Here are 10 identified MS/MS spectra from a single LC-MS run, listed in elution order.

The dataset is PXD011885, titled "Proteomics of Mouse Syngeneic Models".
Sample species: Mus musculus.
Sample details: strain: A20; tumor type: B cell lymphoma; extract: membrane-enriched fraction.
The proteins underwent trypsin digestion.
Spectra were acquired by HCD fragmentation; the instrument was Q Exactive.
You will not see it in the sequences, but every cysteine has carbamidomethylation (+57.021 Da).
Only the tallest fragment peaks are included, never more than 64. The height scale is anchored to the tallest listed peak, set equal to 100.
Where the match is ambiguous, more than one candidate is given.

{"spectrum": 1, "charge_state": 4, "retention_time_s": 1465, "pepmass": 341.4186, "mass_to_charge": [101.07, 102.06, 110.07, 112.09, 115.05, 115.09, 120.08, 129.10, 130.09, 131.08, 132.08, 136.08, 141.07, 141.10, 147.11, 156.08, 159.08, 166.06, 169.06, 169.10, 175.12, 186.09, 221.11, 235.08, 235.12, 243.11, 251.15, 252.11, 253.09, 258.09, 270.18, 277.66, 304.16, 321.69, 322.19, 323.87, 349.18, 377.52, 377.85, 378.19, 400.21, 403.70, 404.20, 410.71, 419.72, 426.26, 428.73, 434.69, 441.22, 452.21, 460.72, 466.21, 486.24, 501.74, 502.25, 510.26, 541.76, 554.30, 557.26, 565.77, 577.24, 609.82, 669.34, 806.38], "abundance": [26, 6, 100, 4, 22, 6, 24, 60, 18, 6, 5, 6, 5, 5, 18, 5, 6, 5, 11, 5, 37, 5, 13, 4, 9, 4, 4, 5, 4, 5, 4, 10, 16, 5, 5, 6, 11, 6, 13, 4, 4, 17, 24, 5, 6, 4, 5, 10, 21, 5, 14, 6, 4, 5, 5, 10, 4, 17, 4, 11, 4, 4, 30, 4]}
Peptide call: TGGQVNHDLHER
Chance of being right: 0.99
Cleavages seen: 9 of 11
Protein's organism: Mus musculus
Neutral mass: 1361.645 Da
Peak identities: 101.07 -> Imm-Q | 102.06 -> Imm-E | 110.07 -> Imm-H | 112.09 -> Imm-R-NH3 | 115.05 -> int(GG) | 131.08 -> a2+ | 141.07 -> b2-H2O+ | 159.08 -> b2+ | 175.12 -> y1+ | 186.09 -> int(GQ) | 221.11 -> y3++ | 243.11 -> int(GGQ) | 251.15 -> int(LH) | 252.11 -> int(NH) | 253.09 -> int(HD) | 277.66 -> y4++ | 304.16 -> y2+ | 403.70 -> y6++ | 441.22 -> y3+ | 460.72 -> y7++ | 466.21 -> int(VNHD) | 501.74 -> y8-NH3++ | 502.25 -> y8-NH3++ isotope | 510.26 -> y8++ | 554.30 -> y4+ | 557.26 -> b6+ | 565.77 -> y9-NH3++ | 669.34 -> y5+ | 806.38 -> y6+

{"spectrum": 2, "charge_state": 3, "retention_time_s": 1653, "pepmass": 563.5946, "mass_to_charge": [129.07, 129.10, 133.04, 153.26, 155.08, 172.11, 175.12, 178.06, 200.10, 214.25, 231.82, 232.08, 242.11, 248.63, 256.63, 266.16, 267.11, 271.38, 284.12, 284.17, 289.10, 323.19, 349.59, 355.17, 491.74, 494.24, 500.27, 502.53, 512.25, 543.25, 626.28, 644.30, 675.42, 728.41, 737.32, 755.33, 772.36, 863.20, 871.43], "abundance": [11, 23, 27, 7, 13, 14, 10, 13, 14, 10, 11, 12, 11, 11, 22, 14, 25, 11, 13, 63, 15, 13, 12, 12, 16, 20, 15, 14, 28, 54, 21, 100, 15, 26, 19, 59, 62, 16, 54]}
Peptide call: QATASACQVQTGSDHK
Chance of being right: 0.90
Cleavages seen: 6 of 15
Protein's organism: Mus musculus
Neutral mass: 1687.762 Da
Peak identities: 129.10 -> y1-H2O+ | 133.04 -> Imm-C(cam) | 172.11 -> a2+ | 200.10 -> b2+ | 232.08 -> int(AC) | 266.16 -> y2-H2O+ | 284.12 -> b3-NH3+ | 284.17 -> y2+ | 289.10 -> int(CQ) | 355.17 -> b4-NH3+ | 491.74 -> y9-NH3++ | 512.25 -> b6-H2O+ | 543.25 -> y5+ | 644.30 -> y6+ | 755.33 -> y7-NH3+ | 772.36 -> y7+ | 871.43 -> y8+

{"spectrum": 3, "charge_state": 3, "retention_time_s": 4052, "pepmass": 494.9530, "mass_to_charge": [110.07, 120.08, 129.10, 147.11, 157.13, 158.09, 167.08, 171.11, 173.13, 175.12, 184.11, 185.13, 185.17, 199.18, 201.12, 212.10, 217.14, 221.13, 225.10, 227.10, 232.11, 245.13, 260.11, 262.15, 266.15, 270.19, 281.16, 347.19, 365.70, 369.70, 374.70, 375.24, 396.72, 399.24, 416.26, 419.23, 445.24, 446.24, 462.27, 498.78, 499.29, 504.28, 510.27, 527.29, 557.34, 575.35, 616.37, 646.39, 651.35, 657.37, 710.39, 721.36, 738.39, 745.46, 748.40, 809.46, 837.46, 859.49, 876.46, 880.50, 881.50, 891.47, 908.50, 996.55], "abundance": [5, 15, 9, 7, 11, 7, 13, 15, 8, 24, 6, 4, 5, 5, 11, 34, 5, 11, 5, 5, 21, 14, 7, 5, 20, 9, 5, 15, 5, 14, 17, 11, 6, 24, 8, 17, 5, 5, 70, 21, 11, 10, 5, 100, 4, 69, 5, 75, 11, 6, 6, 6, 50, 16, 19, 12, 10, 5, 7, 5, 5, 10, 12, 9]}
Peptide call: RLEQPNVAISLSR
Chance of being right: 0.99
Cleavages seen: 11 of 12
Neutral mass: 1481.837 Da
Peak identities: 157.13 -> int(AI-CO) | 158.09 -> y1-NH3+ | 171.11 -> int(VA) | 173.13 -> int(IS-CO) | 175.12 -> y1+ | 184.11 -> int(PN-CO) | 185.13 -> int(AI) | 201.12 -> int(IS) | 212.10 -> int(PN) | 245.13 -> y2-NH3+ | 262.15 -> y2+ | 270.19 -> b2+ | 369.70 -> b6++ | 375.24 -> y3+ | 399.24 -> b3+ | 419.23 -> b7++ | 445.24 -> y4-NH3+ | 446.24 -> b8-NH3++ | 462.27 -> y4+ | 510.27 -> b4-NH3+ | 527.29 -> b4+ | 557.34 -> y5-H2O+ | 575.35 -> y5+ | 646.39 -> y6+ | 710.39 -> a6+ | 721.36 -> b6-NH3+ | 738.39 -> b6+ | 745.46 -> y7+ | 809.46 -> a7+ | 837.46 -> b7+ | 859.49 -> y8+ | 891.47 -> b8-NH3+ | 908.50 -> b8+

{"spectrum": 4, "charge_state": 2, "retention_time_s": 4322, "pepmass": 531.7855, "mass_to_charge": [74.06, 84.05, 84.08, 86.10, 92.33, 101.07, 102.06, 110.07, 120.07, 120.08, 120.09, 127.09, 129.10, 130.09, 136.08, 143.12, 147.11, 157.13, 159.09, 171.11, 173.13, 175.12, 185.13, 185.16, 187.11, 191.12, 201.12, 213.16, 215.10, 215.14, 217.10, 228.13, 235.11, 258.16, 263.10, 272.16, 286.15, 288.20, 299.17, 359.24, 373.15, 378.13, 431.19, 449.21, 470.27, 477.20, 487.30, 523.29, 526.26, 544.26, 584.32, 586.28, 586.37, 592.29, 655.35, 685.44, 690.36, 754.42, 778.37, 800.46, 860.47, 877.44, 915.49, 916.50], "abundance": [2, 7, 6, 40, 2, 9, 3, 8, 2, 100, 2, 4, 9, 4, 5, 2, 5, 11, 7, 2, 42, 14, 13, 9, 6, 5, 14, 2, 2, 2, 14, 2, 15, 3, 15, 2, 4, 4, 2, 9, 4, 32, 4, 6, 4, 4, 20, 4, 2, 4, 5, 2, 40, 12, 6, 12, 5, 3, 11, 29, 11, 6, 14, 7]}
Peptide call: FDDVVQAIR
Chance of being right: 0.99
Cleavages seen: 8 of 8
Protein's organism: Mus musculus
Neutral mass: 1061.556 Da
Peak identities: 84.05 -> Imm-Q-NH3 | 86.10 -> Imm-L/I | 101.07 -> Imm-Q | 120.08 -> Imm-F | 157.13 -> int(AI-CO) | 175.12 -> y1+ | 185.13 -> int(AI) | 187.11 -> int(DV-CO) | 215.10 -> int(DV) | 228.13 -> int(VQ) | 235.11 -> a2+ | 263.10 -> b2+ | 288.20 -> y2+ | 299.17 -> int(VQA) | 359.24 -> y3+ | 378.13 -> b3+ | 449.21 -> a4+ | 470.27 -> y4-NH3+ | 477.20 -> b4+ | 487.30 -> y4+ | 586.37 -> y5+ | 685.44 -> y6+ | 800.46 -> y7+ | 915.49 -> y8+

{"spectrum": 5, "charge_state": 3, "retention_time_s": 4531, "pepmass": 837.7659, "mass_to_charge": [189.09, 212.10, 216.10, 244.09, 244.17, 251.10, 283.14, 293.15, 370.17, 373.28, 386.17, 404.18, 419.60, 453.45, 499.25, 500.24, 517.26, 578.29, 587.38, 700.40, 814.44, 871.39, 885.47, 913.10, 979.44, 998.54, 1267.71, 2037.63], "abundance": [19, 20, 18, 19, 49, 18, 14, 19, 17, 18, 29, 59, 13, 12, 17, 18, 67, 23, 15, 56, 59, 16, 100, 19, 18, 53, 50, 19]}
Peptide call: STSQIPNASSPSSPTALANGTVQAPK
Chance of being right: 0.90
Cleavages seen: 8 of 25
Protein's organism: Mus musculus
Neutral mass: 2510.276 Da
Peak identities: 189.09 -> b2+ | 212.10 -> int(PN) | 216.10 -> int(SQ) | 244.17 -> y2+ | 283.14 -> int(PNA) | 370.17 -> int(PNAS) | 386.17 -> b4-H2O+ | 404.18 -> b4+ | 499.25 -> b5-H2O+ | 517.26 -> b5+ | 700.40 -> y7+ | 814.44 -> y8+ | 885.47 -> y9+ | 1267.71 -> y13+

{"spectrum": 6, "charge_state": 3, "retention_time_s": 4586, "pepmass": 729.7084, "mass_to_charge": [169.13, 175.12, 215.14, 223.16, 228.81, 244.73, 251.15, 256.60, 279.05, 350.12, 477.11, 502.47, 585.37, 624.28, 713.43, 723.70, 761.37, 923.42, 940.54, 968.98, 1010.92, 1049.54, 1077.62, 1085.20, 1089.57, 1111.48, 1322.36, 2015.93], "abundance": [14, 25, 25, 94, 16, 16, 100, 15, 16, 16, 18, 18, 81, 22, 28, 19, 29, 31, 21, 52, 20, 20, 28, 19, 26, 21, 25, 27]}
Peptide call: HLAQIGDEMDHNIQPTLVR
Chance of being right: 0.90
Cleavages seen: 6 of 18
Protein's organism: Mus musculus
Neutral mass: 2186.103 Da
Peak identities: 175.12 -> y1+ | 215.14 -> int(TL) | 223.16 -> a2+ | 251.15 -> b2+ | 585.37 -> y5+ | 624.28 -> b11++ | 713.43 -> y6+ | 723.70 -> prec-H2O+++ | 968.98 -> y17++ | 1077.62 -> y9+

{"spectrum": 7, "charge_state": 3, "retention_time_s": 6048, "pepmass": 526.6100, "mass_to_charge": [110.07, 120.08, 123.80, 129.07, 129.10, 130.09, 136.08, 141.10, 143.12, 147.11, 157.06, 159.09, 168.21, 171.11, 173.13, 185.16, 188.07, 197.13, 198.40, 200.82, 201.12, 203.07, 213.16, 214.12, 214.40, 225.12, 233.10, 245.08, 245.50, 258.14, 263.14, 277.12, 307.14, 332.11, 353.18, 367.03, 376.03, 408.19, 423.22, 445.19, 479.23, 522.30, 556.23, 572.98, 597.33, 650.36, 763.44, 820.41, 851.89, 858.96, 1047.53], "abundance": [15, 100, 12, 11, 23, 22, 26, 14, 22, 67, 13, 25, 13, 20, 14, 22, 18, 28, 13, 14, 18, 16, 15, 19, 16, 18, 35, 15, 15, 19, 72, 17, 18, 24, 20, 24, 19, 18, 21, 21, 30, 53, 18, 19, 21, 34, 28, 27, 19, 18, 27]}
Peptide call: ELSDEIQIQVFEK
Chance of being right: 0.99
Cleavages seen: 6 of 12
Protein's organism: Mus musculus
Neutral mass: 1576.808 Da
Peak identities: 120.08 -> Imm-F | 129.10 -> y1-H2O+ | 130.09 -> y1-NH3+ | 147.11 -> y1+ | 225.12 -> b2-H2O+ | 258.14 -> y2-H2O+ | 332.11 -> int(SDE) | 423.22 -> y3+ | 445.19 -> b4+ | 522.30 -> y4+ | 556.23 -> b5-H2O+ | 650.36 -> y5+ | 763.44 -> y6+

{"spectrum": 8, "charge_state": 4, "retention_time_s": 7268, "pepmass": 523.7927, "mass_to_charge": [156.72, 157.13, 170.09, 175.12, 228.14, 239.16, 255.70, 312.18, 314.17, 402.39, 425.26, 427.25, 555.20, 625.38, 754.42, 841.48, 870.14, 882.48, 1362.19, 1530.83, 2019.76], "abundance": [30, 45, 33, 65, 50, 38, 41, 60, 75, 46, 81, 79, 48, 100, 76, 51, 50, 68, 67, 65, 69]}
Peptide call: LAEIISNILNEQESLIHR
Chance of being right: 0.90
Cleavages seen: 8 of 17
Protein's organism: Mus musculus
Neutral mass: 2091.142 Da
Peak identities: 157.13 -> a2+ | 175.12 -> y1+ | 228.14 -> int(NI) | 312.18 -> y2+ | 314.17 -> b3+ | 425.26 -> y3+ | 427.25 -> b4+ | 625.38 -> y5+ | 754.42 -> y6+ | 882.48 -> y7+

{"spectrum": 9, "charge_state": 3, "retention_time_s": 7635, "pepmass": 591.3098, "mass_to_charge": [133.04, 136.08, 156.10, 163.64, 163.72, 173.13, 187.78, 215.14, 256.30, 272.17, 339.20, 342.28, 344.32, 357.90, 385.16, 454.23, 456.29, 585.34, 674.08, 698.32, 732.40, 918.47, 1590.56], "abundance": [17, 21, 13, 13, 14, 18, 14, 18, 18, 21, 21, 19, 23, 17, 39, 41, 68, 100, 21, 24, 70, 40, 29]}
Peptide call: ELCLPLQDAFEALPR
Chance of being right: 0.90
Cleavages seen: 5 of 14
Protein's organism: Mus musculus
Neutral mass: 1770.908 Da
Peak identities: 133.04 -> Imm-C(cam) | 215.14 -> a2+ | 272.17 -> y2+ | 339.20 -> int(PLQ) | 385.16 -> b3-H2O+ | 454.23 -> int(PLQD) | 456.29 -> y4+ | 585.34 -> y5+ | 732.40 -> y6+ | 918.47 -> y8+

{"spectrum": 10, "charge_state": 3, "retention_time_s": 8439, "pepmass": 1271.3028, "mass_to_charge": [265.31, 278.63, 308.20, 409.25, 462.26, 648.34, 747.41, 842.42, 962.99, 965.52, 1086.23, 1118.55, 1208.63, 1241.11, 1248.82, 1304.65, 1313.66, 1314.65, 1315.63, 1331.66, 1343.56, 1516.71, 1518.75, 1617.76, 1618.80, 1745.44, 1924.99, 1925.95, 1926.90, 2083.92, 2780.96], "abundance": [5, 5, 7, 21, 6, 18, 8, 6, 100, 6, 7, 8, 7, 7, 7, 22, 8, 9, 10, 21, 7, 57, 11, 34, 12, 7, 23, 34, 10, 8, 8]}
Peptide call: SNGLGPVLSGNTAYPVISCPPITPDWGAQDVWSSLR
Chance of being right: 0.90
Cleavages seen: 9 of 35
Protein's organism: Mus musculus
Neutral mass: 3810.887 Da
Peak identities: 308.20 -> int(PPI) | 409.25 -> int(PPIT) | 462.26 -> y4+ | 648.34 -> y5+ | 747.41 -> y6+ | 962.99 -> y17++ | 1118.55 -> y10+ | 1241.11 -> y22++ | 1304.65 -> y11+ | 1313.66 -> b14-H2O+ | 1314.65 -> b14-NH3+ | 1331.66 -> b14+ | 1516.71 -> y13+ | 1617.76 -> y14+ | 1924.99 -> y17+